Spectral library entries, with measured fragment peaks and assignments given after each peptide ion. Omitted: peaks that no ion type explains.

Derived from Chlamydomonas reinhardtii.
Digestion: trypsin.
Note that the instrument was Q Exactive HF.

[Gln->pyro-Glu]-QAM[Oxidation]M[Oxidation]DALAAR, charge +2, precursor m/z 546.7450
155.082 (rel. int. 76) "a2"
158.092 (rel. int. 144) "y1-NH3"
175.119 (rel. int. 912) "y1"
183.079 (rel. int. 48) "b2"
229.129 (rel. int. 124) "y2-NH3"
246.155 (rel. int. 357) "y2"
263.069 (rel. int. 81) "int M[Oxidation]D"
266.114 (rel. int. 142) "b3-CH4SO"
295.077 (rel. int. 69) "int M[Oxidation]M[Oxidation]"
300.165 (rel. int. 129) "y3-NH3"
317.193 (rel. int. 826) "y3"
330.111 (rel. int. 999) "b3"
334.107 (rel. int. 52) "int M[Oxidation]DA"
410.104 (rel. int. 86) "int M[Oxidation]M[Oxidation]D"
430.276 (rel. int. 781) "y4"
477.141 (rel. int. 72) "b4"
501.312 (rel. int. 944) "y5"
514.746 (rel. int. 113) "p-CH4SO 2+"
528.175 (rel. int. 301) "b5-CH4SO"
592.174 (rel. int. 519) "b5"
599.212 (rel. int. 89) "b6-CH4SO"
616.339 (rel. int. 779) "y6"
663.213 (rel. int. 116) "b6"
699.375 (rel. int. 578) "y7-CH4SO"
763.374 (rel. int. 338) "y7"
Match confidence: 0.99

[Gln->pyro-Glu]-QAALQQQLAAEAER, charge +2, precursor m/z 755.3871
175.118 (rel. int. 279) "y1"
185.128 (rel. int. 60) "int AL"
242.149 (rel. int. 163) "int LQ"
254.113 (rel. int. 43) "b3"
257.124 (rel. int. 170) "int QQ"
304.162 (rel. int. 80) "y2"
313.186 (rel. int. 65) "int ALQ"
339.202 (rel. int. 362) "a4"
367.198 (rel. int. 335) "b4"
370.208 (rel. int. 57) "int LQQ"
375.197 (rel. int. 288) "y3"
384.224 (rel. int. 93) "int AALQ"
385.181 (rel. int. 49) "int QQQ"
486.227 (rel. int. 35) "y4-H2O"
495.256 (rel. int. 197) "b5"
499.256 (rel. int. 92) "y9-H2O 2+"
504.238 (rel. int. 250) "y4"
563.287 (rel. int. 243) "y10-H2O 2+"
575.277 (rel. int. 510) "y5"
606.292 (rel. int. 37) "b6-NH3"
623.314 (rel. int. 186) "b6"
646.315 (rel. int. 786) "y6"
751.373 (rel. int. 135) "b7"
759.400 (rel. int. 639) "y7"
864.459 (rel. int. 149) "b8"
870.434 (rel. int. 141) "y8-NH3"
887.456 (rel. int. 782) "y8"
998.491 (rel. int. 262) "y9-NH3"
1015.514 (rel. int. 999) "y9"
1126.542 (rel. int. 232) "y10-NH3"
1143.574 (rel. int. 379) "y10"
Match confidence: 0.99

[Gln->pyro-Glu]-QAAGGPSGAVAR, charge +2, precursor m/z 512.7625
157.097 (rel. int. 133) "int PS-CO"
175.118 (rel. int. 276) "y1"
185.092 (rel. int. 82) "int PS"
246.154 (rel. int. 170) "y2"
254.112 (rel. int. 284) "b3"
311.133 (rel. int. 206) "b4"
329.187 (rel. int. 449) "y7 2+"
340.160 (rel. int. 117) "a5"
345.222 (rel. int. 144) "y3"
368.154 (rel. int. 134) "b5"
416.261 (rel. int. 92) "y4"
473.281 (rel. int. 449) "y5"
560.310 (rel. int. 491) "y6"
657.365 (rel. int. 999) "y7"
714.383 (rel. int. 384) "y8"
771.405 (rel. int. 198) "y9"
Match confidence: 0.99